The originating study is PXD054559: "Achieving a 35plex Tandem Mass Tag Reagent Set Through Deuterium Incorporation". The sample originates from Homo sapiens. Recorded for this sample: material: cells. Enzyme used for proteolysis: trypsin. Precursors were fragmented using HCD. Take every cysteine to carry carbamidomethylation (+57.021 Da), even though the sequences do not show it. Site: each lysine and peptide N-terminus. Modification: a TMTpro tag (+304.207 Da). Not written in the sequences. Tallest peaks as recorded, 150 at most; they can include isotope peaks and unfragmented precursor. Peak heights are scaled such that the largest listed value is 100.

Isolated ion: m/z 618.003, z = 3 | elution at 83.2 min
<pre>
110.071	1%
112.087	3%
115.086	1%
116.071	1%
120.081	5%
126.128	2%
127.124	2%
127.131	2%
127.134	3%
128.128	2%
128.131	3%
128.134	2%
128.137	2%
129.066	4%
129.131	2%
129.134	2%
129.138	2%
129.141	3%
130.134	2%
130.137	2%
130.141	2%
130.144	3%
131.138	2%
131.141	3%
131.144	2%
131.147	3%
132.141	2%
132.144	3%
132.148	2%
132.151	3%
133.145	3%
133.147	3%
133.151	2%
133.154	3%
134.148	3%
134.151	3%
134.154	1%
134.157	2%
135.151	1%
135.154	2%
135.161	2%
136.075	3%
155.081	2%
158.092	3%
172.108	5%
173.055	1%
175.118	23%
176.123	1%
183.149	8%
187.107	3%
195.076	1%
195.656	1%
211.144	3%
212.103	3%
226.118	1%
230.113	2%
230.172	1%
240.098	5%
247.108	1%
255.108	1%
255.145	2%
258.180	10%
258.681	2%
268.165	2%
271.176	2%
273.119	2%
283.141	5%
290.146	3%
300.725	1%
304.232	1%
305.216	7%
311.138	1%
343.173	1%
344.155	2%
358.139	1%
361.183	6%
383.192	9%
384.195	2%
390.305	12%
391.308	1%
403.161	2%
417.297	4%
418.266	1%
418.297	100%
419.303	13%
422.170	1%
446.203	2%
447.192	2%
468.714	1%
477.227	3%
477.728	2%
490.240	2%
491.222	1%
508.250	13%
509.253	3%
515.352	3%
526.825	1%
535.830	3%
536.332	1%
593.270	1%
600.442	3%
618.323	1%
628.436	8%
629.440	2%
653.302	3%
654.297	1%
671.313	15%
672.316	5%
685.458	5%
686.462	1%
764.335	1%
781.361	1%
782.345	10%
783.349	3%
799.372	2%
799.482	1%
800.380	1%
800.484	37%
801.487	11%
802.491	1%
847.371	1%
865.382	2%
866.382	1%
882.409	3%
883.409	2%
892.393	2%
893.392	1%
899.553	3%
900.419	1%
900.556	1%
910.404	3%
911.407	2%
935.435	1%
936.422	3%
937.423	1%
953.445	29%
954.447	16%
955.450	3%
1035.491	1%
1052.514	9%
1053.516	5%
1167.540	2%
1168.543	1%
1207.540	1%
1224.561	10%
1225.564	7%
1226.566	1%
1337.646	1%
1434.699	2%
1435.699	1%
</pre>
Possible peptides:
#1 LPIGDVAT[Dehydrated]QYFADR - 90%
Share of listed intensity explained: 87%
Cleavages seen: 13 of 13
Precursor neutral mass: 1850.987 Da
Fragment annotation: 112.087 [imm. R-NH3], 120.081 [imm. F], 126.128 [tag reporter], 127.124 [tag reporter], 127.131 [tag reporter], 127.134 [tag reporter], 128.128 [tag reporter], 128.131 [tag reporter], 128.134 [tag reporter], 128.137 [tag reporter], 129.131 [tag reporter], 129.134 [tag reporter], 129.138 [tag reporter], 129.141 [tag reporter], 130.134 [tag reporter], 130.137 [tag reporter], 130.141 [tag reporter], 130.144 [tag reporter], 131.138 [tag reporter], 131.141 [tag reporter], 131.144 [tag reporter], 131.147 [tag reporter], 132.141 [tag reporter], 132.144 [tag reporter], 132.148 [tag reporter], 132.151 [tag reporter], 133.145 [tag reporter], 133.147 [tag reporter], 133.151 [tag reporter], 133.154 [tag reporter], 134.148 [tag reporter], 134.151 [tag reporter], 134.154 [tag reporter], 134.157 [tag reporter], 135.151 [tag reporter], 135.154 [tag reporter], 135.161 [tag reporter], 136.075 [imm. Y], 155.081 [int(AT[Dehydrated])], 158.092 [y1-NH3], 173.055 [int(GD)], 175.118 [y1], 176.123 [y1 iso1], 183.149 [int(PI-CO)], 211.144 [int(PI)], 212.103 [int(T[Dehydrated]Q)], 268.165 [int(PIG)], 273.119 [y2-NH3], 283.141 [int(AT[Dehydrated]Q)], 290.146 [y2], 305.216 [intact tag], 311.138 [int(YF)], 343.173 [y3-H2O], 344.155 [y3-NH3], 361.183 [y3], 383.192 [int(PIGD)], 384.195 [int(PIGD) iso1], 390.305 [a1], 391.308 [a1 iso1], 418.297 [b1], 419.303 [b1 iso1], 446.203 [int(AT[Dehydrated]QY)], 468.714 [y8-NH3^2], 477.227 [y8^2], 477.728 [y8^2 iso1], 490.240 [y4-H2O], 491.222 [y4-NH3], 508.250 [y4], 509.253 [y4 iso1], 515.352 [b2], 600.442 [a3], 628.436 [b3], 629.440 [b3 iso1], 653.302 [y5-H2O], 671.313 [y5], 672.316 [y5 iso1], 685.458 [b4], 686.462 [b4 iso1], 781.361 [y6-H2O], 782.345 [y6-NH3], 783.349 [y6-NH3 iso1], 799.372 [y6], 800.380 [y6 iso1], 800.484 [b5], 801.487 [b5 iso1], 802.491 [b5 iso2], 865.382 [y7-NH3], 866.382 [y7-NH3 iso1], 882.409 [y7], 883.409 [y7 iso1], 899.553 [b6], 900.556 [b6 iso1], 935.435 [y8-H2O], 936.422 [y8-NH3], 937.423 [y8-NH3 iso1], 953.445 [y8], 954.447 [y8 iso1], 955.450 [y8 iso2], 1035.491 [y9-NH3], 1052.514 [y9], 1053.516 [y9 iso1], 1167.540 [y10], 1168.543 [y10 iso1], 1207.540 [y11-NH3], 1224.561 [y11], 1225.564 [y11 iso1], 1226.566 [y11 iso2], 1337.646 [y12], 1434.699 [y13], 1435.699 [y13 iso1]